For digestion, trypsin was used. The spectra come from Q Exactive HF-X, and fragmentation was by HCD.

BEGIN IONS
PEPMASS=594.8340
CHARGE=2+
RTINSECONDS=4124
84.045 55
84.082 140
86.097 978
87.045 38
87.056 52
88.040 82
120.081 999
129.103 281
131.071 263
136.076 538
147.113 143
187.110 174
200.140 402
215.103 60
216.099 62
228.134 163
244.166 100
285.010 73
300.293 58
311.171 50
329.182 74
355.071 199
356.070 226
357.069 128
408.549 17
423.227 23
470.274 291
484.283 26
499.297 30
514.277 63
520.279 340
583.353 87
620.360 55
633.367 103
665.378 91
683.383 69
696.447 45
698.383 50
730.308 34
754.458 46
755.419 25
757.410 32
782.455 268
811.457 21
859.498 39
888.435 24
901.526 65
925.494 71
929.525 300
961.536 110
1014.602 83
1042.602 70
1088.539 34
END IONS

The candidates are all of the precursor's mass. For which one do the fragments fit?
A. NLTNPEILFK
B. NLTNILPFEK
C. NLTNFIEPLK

Chosen: B (NLTNILPFEK). Matched b and y fragment ions: 4 for A, 7 for B and 4 for C.

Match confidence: very strong, 99%
Ions assigned:
84.045	imm E-H2O
84.082	imm K-NH3
86.097	imm L/I
87.056	a1
120.081	imm F
129.103	y1-H2O
147.113	y1
200.140	a2
216.099	int(TN)
228.134	b2
311.171	b3-H2O
329.182	b3
423.227	y3
520.279	y4
633.367	y5
961.536	y8